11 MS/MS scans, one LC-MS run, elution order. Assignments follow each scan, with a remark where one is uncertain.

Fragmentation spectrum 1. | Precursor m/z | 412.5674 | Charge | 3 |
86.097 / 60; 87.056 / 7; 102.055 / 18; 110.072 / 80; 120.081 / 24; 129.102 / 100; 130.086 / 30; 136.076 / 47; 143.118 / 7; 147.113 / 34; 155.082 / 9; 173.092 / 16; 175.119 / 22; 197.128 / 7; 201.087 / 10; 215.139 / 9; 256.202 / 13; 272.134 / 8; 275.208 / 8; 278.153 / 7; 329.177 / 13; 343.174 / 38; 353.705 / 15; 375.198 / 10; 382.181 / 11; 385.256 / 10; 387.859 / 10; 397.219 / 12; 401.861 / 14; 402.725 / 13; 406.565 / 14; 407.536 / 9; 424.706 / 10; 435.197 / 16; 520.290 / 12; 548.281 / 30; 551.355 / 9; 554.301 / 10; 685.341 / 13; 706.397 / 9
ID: RDYLHYIKK
Confidence: 99%
Theoretical neutral mass: 1234.6822 Da | Explained intensity: 64% | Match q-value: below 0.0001 | Stretches of unproven order: R1-D2
Annotation: {"y(1)": 147.11, "y(2)": 275.21, "y(4)": 551.36, "b(2)": 272.13, "b(3)": 435.20, "b(4)": 548.28, "b(5)": 685.34, "b(5)^2": 343.17, "b(6)^2": 424.71, "y(1)-H2O": 129.10, "y(1)-NH3": 130.09, "a(4)": 520.29, "prec-H2O^3": 406.57, "L/I immonium": 86.10, "H immonium": 110.07, "Y immonium": 136.08}

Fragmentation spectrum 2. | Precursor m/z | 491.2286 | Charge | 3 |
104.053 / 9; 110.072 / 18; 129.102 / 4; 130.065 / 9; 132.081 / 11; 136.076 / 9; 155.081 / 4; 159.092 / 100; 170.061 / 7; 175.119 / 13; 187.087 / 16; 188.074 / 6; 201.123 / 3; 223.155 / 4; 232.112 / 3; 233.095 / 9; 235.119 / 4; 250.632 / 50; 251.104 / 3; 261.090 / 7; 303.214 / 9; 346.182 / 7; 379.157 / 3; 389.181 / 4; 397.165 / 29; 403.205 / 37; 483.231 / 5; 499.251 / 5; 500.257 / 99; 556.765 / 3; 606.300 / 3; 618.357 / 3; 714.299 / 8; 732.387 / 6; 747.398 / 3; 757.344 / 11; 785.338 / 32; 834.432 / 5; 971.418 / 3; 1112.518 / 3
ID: MEVDYSETVDKR
Confidence: 90%
Theoretical neutral mass: 1470.6661 Da | Explained intensity: 14% | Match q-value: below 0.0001 | Stretches of unproven order: M1-E2, T8-D10
Annotation: {"y(1)": 175.12, "y(2)": 303.21, "y(5)": 618.36, "y(6)": 747.40, "y(7)": 834.43, "y(8)^2": 499.25, "y(9)": 1112.52, "y(9)^2": 556.77, "y(10)^2": 606.30, "b(2)": 261.09, "a(2)": 233.10, "M immonium": 104.05, "Y immonium": 136.08}

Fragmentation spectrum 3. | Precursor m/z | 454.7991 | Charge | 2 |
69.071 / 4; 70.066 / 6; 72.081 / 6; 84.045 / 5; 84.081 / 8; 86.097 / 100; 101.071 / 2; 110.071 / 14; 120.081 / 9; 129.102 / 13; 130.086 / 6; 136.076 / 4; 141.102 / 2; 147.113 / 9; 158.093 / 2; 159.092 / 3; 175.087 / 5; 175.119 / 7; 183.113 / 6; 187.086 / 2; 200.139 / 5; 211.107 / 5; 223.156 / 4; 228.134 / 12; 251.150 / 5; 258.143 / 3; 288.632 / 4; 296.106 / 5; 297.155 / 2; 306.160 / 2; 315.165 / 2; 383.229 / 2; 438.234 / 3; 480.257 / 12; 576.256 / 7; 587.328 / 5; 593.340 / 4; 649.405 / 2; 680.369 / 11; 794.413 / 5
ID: HLITLAIK
Confidence: 90%
Theoretical neutral mass: 907.5855 Da | Explained intensity: 52% | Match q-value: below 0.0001 | Stretches of unproven order: H1-L2, I3-A6
Annotation: {"y(1)": 147.11, "b(2)": 251.15, "b(6)": 649.41, "y(1)-H2O": 129.10, "y(1)-NH3": 130.09, "a(2)": 223.16, "K-NH3 immonium": 84.08, "L/I immonium": 86.10, "H immonium": 110.07}

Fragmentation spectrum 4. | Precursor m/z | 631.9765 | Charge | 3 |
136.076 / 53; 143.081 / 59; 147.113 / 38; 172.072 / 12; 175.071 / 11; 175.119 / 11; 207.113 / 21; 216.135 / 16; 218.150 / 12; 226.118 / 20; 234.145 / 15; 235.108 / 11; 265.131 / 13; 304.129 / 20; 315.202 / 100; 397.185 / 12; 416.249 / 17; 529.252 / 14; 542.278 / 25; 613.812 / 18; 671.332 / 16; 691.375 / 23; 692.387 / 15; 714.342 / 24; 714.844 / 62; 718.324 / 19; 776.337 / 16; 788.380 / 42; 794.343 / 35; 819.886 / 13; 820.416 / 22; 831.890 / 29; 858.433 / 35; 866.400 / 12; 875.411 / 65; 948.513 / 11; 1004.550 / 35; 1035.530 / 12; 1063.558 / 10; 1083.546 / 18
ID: QPSPHYTPQGYQYLSK
Confidence: 90%
Theoretical neutral mass: 1892.9057 Da | Explained intensity: 29% | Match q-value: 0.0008 | Stretches of unproven order: Q1-P2, S3-T7, P8-Q9, G10-L14
Annotation: {"y(1)": 147.11, "y(2)": 234.15, "y(7)": 858.43, "y(9)": 1083.55, "y(9)^2": 542.28, "b(2)": 226.12, "y(2)-H2O": 216.14, "b(5)-H2O": 529.25, "b(5)-H2O^2": 265.13, "b(7)-NH3": 794.34, "b(7)-H2O^2": 397.19, "Y immonium": 136.08}

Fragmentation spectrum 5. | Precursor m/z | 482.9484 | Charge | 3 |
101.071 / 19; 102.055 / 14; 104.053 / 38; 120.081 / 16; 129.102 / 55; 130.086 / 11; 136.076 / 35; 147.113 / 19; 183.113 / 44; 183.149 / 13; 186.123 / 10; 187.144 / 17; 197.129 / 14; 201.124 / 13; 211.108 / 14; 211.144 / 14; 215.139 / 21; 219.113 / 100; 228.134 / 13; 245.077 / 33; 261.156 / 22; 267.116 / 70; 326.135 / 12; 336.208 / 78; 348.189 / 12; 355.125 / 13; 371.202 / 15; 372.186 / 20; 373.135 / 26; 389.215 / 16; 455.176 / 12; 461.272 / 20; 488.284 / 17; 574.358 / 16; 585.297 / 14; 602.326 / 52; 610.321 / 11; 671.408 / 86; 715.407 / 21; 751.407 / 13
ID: EIQKEVANFLKK
Confidence: 60%
Annotation: {"y(1)": 147.11, "y(1)-H2O": 129.10, "y(1)-NH3": 130.09, "b(5)-H2O": 610.32, "a(1)": 102.06, "a(2)": 215.14, "Q immonium": 101.07, "F immonium": 120.08}
Probably co-isolated: EVDEQMLNVQNK (3+), giving y(2) 261.16, y(3) 389.22, y(4) 488.28, y(5) 602.33, y(6) 715.41

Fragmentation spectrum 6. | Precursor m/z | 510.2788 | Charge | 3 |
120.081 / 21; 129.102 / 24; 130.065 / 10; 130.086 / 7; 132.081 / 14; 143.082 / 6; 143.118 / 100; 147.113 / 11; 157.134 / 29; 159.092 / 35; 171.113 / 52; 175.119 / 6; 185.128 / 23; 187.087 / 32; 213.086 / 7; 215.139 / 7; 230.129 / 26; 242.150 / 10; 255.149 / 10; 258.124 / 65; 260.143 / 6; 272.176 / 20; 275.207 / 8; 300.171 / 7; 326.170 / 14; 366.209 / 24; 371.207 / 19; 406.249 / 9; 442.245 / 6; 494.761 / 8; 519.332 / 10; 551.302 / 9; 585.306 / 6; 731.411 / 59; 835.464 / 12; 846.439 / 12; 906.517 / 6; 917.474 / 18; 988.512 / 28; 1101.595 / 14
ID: AVAWLAADPDIMKK
Confidence: 99%
Theoretical neutral mass: 1527.8119 Da | Explained intensity: 85% | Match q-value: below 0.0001 | Stretches of unproven order: A1-V2, P9-D10
Annotation: {"y(1)": 147.11, "y(2)": 275.21, "y(3)": 406.25, "y(4)": 519.33, "y(6)": 731.41, "y(6)^2": 366.21, "y(7)": 846.44, "y(8)": 917.47, "y(9)": 988.51, "y(9)^2": 494.76, "y(10)": 1101.60, "y(10)^2": 551.30, "b(2)": 171.11, "b(3)": 242.15, "y(1)-H2O": 129.10, "y(1)-NH3": 130.09, "a(2)": 143.12, "AA internal": 143.08, "LA-CO internal": 157.13, "LA internal": 185.13, "DP internal": 213.09, "AW-CO internal": 230.13, "AW internal": 258.12, "MK internal": 260.14, "WL-CO internal": 272.18, "WL internal": 300.17, "PDI internal": 326.17, "AWL internal": 371.21, "AWLA internal": 442.25, "PDIMK internal": 585.31, "W immonium": 159.09}

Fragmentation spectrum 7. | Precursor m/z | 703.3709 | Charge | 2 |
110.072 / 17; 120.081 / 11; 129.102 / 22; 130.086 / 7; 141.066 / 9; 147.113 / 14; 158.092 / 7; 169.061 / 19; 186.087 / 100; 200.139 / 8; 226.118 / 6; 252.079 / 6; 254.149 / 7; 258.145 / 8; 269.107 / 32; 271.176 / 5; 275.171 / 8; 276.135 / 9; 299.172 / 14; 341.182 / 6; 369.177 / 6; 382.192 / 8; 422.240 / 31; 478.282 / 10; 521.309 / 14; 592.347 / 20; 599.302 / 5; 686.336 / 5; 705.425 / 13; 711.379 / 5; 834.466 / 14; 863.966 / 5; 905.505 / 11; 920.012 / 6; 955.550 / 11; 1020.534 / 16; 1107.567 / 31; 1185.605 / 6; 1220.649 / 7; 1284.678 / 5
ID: ANLSDAEIAVFQK
Confidence: 99%
Theoretical neutral mass: 1404.7249 Da | Explained intensity: 71% | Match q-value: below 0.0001 | Stretches of unproven order: A1-N2
Annotation: {"y(1)": 147.11, "y(2)": 275.17, "y(3)": 422.24, "y(4)": 521.31, "y(5)": 592.35, "y(6)": 705.43, "y(7)": 834.47, "y(8)": 905.51, "y(9)": 1020.53, "y(10)": 1107.57, "y(11)": 1220.65, "b(2)": 186.09, "b(3)": 299.17, "y(1)-H2O": 129.10, "y(1)-NH3": 130.09, "y(2)-NH3": 258.15, "b(2)-NH3": 169.06, "b(4)-NH3": 369.18, "a(2)": 158.09, "a(3)": 271.18, "FQ internal": 276.14, "F immonium": 120.08}

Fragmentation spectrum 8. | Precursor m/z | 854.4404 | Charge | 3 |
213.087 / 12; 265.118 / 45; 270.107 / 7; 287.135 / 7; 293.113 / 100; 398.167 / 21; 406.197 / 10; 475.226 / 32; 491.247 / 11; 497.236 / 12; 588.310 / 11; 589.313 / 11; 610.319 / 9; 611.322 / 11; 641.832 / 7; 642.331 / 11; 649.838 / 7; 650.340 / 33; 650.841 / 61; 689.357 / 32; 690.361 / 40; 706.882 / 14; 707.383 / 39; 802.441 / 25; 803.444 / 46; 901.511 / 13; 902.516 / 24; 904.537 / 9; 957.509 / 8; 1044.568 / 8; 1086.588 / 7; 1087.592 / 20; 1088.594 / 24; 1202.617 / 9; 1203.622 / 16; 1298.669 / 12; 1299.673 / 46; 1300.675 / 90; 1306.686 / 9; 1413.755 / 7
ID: EKLEVVC(cam)VPTSFQAQQLITENK
Confidence: 60%
Annotation: {"y(4)": 491.25, "y(9)": 1044.57, "b(8)": 957.51, "b(19)^2": 1086.59}

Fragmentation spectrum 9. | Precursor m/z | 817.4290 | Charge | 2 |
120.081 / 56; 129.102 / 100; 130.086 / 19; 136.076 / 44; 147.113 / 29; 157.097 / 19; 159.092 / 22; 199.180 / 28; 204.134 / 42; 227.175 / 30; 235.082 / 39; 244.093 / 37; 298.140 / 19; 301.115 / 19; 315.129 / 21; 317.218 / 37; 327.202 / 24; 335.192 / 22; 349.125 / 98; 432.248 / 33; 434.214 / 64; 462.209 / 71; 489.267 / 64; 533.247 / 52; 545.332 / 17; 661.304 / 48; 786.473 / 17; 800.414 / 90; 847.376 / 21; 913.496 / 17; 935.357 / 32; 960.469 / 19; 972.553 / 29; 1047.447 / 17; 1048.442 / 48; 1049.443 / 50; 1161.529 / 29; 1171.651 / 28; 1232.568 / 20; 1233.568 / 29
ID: LLFESMLPVDPSTGK
Confidence: 90%
Theoretical neutral mass: 1632.8433 Da | Explained intensity: 32% | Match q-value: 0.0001 | Stretches of unproven order: F3-M6, P8-D10, P11-T13
Annotation: {"y(1)": 147.11, "y(2)": 204.13, "y(5)": 489.27, "y(8)": 800.41, "y(9)": 913.50, "b(2)": 227.18, "y(1)-H2O": 129.10, "y(1)-NH3": 130.09, "a(2)": 199.18, "F immonium": 120.08}

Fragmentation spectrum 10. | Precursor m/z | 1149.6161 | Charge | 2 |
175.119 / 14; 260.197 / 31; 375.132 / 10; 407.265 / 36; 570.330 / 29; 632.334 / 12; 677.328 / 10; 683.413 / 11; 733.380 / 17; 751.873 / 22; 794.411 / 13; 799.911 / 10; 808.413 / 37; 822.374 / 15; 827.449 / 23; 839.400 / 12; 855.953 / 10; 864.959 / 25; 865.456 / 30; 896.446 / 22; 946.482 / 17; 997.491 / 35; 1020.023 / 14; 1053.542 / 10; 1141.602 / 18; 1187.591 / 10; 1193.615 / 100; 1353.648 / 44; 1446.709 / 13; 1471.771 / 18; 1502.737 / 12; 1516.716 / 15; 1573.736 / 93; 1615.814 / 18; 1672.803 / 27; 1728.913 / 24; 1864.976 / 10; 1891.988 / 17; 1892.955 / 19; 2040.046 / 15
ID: GWGGSLLRPEATGYGLLYFIK
Confidence: 90%
Theoretical neutral mass: 2297.2208 Da | Explained intensity: 43% | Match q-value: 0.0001 | Stretches of unproven order: G1-R8, P9-E10, A11-G15, I20-K21
Annotation: {"y(2)": 260.20, "y(3)": 407.27, "y(4)": 570.33, "y(5)": 683.41, "y(13)": 1471.77, "b(8)": 827.45, "b(10)": 1053.54, "b(15)": 1502.74, "b(15)^2": 751.87, "b(16)": 1615.81, "b(16)^2": 808.41, "b(17)": 1728.91, "b(17)^2": 864.96, "b(18)": 1891.99, "b(18)^2": 946.48, "b(19)^2": 1020.02, "b(16)-NH3^2": 799.91, "b(17)-H2O^2": 855.95, "b(17)^2 isotope": 865.46}

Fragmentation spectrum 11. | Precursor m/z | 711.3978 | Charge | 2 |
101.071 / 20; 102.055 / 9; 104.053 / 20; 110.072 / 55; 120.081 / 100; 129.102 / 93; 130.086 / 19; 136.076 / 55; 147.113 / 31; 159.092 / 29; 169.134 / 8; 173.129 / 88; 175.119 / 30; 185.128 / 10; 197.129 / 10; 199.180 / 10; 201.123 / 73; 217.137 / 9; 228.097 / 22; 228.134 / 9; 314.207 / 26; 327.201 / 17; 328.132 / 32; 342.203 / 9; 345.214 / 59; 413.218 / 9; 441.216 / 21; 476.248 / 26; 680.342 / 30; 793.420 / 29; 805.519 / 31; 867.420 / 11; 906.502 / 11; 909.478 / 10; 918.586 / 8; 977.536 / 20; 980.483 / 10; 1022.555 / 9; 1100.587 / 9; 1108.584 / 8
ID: TVLMAIIGFMPTK
Confidence: 99%
Theoretical neutral mass: 1420.7822 Da | Explained intensity: 61% | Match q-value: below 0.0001 | Stretches of unproven order: T1-V2, G8-F9, P11-T12
Annotation: {"y(1)": 147.11, "y(3)": 345.21, "y(4)": 476.25, "y(6)": 680.34, "y(7)": 793.42, "y(8)": 906.50, "y(9)": 977.54, "y(10)": 1108.58, "b(2)": 201.12, "b(3)": 314.21, "y(1)-H2O": 129.10, "y(1)-NH3": 130.09, "y(3)-H2O": 327.20, "a(2)": 173.13, "AI internal": 185.13, "M immonium": 104.05, "F immonium": 120.08}

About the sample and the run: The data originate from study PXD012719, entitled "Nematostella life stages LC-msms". Sampled organism(s): Nematostella vectensis. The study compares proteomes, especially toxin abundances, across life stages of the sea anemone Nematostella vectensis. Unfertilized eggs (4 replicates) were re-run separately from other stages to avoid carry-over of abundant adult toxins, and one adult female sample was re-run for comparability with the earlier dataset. Protease for the digest: trypsin. Instrument used: Q Exactive. Fragmentation used: HCD.